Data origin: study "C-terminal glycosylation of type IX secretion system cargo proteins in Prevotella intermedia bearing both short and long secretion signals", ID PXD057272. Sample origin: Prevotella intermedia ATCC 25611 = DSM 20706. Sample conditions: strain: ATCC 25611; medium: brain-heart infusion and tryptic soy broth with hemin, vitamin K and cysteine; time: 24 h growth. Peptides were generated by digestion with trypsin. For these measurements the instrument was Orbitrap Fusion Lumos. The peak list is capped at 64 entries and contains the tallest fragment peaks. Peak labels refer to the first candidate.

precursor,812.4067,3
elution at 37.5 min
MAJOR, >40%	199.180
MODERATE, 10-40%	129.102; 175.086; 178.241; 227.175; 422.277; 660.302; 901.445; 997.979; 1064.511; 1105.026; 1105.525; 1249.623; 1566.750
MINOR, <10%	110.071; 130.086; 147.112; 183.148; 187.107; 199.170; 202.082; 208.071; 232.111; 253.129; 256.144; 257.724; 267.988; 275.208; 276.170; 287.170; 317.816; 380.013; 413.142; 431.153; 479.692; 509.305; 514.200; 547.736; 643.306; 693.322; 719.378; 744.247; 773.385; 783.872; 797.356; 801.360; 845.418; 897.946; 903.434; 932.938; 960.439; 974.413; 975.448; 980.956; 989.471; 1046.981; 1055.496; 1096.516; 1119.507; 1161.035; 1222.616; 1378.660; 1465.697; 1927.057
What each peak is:
mz,ion
199.180,a2
227.175,b2
660.302,y5
1105.525,y20++ 13C
129.102,y1-H2O
901.445,y8
1064.511,y9
422.277,y3
1105.026,y20++
1566.750,y14
1249.623,y11
997.979,y18++
147.112,y1
275.208,y2
1055.496,y19++
509.305,y4
1465.697,y13
1096.516,y20-NH3++
1378.660,y12
431.153,int. DNSN
773.385,y6
1046.981,y19-NH3++
202.082,int. NS
276.170,int. FK
783.872,y14++
989.471,y18-NH3++
130.086,y1-NH3
514.200,int. C(triox)SFK
Candidate sequences:
#1 LIVDNSNITSEGKYGAIC(triox)SFKK - 0.90
Calculated mass: 2434.2050 Da; Precursor error: -2.8 ppm; Bonds covered: 15 of 21; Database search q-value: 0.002; Precursor neutral mass: 2434.198 Da; Residues whose order the peaks leave open: N5-I8, G12-K13, G15-A16